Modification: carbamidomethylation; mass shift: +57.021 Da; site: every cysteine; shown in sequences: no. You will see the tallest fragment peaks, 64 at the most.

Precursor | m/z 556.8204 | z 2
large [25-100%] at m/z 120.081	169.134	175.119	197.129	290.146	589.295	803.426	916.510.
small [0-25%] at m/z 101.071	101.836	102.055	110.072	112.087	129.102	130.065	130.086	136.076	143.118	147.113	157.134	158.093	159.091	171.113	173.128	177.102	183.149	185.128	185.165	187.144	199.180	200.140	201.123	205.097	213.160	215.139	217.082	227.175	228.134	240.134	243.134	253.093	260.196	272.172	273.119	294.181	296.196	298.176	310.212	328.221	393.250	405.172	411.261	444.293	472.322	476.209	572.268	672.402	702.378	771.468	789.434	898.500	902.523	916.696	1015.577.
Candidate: PVLTLLADDR
Conf.: 99%
Close rivals: none close
Modified residues: none
Molecular formula: C49H85N13O16
Error: +2.3 ppm
Share of listed intensity explained: 70%
Backbone bonds with an ion: 9 of 9
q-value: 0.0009
Source protein: F-box/WD repeat-containing protein 9 (FBXW9, Q5XUX1)
Position in protein: 309-318
Protein's organism: Homo sapiens
Precursor neutral mass: 1111.626 Da
Order taken from the database: none
Annotation: imm(R-NH3) = 112.087 | internal-LA-CO = 157.134 | y1-NH3 = 158.093 | a2 = 169.134 | y1 = 175.119 | internal-LA = 185.128 | internal-VL-CO = 185.165 | internal-LT-CO = 187.144 | b2 = 197.129 | internal-LL-CO = 199.180 | internal-VL = 213.160 | internal-LT = 215.139 | internal-LL = 227.175 | y2-NH3 = 273.119 | y2 = 290.146 | b3 = 310.212 | internal-LTL = 328.221 | b4-H2O = 393.250 | y3 = 405.172 | b4 = 411.261 | y4 = 476.209 | y5-NH3 = 572.268 | y5 = 589.295 | y6 = 702.378 | y7 = 803.426 | y8-H2O = 898.500 | y8 = 916.510 | y9 = 1015.577

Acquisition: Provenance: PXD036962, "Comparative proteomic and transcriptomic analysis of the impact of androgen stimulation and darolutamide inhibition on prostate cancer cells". Source species: Homo sapiens. Sample conditions: strain: VCaP; material: prostate cancer cell line. Digestion was done with trypsin. The fragmentation method was HCD, and the measurements were made on Q Exactive Plus.